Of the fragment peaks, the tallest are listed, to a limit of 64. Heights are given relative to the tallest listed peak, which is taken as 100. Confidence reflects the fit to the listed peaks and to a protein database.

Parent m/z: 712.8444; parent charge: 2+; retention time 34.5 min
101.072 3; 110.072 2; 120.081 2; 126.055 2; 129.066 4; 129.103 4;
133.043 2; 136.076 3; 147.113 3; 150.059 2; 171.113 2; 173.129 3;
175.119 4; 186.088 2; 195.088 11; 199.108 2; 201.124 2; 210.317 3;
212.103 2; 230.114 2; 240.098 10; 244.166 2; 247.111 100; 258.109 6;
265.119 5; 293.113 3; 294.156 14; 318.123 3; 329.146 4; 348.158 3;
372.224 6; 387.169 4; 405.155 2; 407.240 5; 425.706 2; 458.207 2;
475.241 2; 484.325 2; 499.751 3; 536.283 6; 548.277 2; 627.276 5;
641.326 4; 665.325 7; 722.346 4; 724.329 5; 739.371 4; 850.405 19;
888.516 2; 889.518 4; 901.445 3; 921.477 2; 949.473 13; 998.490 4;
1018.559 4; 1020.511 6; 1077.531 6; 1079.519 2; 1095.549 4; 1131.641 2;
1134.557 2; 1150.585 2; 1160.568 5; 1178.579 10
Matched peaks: Imm-Q (101.072) | Imm-H (110.072) | int. AG (129.066) | y1 (150.059) | int. VA (171.113) | int. GQ (186.088) | b2 (195.088) | int. TP (199.108) | int. AGT-H2O (212.103) | int. AGT (230.114) | y2 (247.111) | b3 (294.156) | y3 (348.158) | y4-H2O (387.169) | b4 (407.240) | b8++ (425.706) | y5-H2O (458.207) | b9++ (475.241) | b5 (536.283) | b6 (665.325) | b7 (722.346) | b8 (850.405) | a9 (921.477) | b9 (949.473) | b10 (1020.511) | b11 (1077.531) | a12 (1150.585) | b12-H2O (1160.568) | b12 (1178.579)
Match: GHVIEEGQVAGTPM
Estimated probability: 0.99
Calculated mass: 1423.6766 Da; Precursor error: -1.6 ppm; Explained intensity: 67%; Cleavages seen: 12 of 13; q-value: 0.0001; Protein match: Translation elongation factor 2-like (LOC116294198, A0A6P8HY58); Residues: 751-764; Precursor neutral mass: 1423.674 Da; Termini: one end was not made by the enzyme; Stretches of unproven order: G1-H2

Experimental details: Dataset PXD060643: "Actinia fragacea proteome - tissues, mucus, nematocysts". The sample was sourced from Actinia fragacea. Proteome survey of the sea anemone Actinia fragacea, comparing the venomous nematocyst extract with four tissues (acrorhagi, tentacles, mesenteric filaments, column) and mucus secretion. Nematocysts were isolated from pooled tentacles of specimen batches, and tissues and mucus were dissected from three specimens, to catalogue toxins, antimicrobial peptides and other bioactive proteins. Sample details: extract: SDT buffer protein extract, trypsin digest. The protein sample was treated with trypsin for digestion. Run on Q Exactive HF, fragmented with HCD.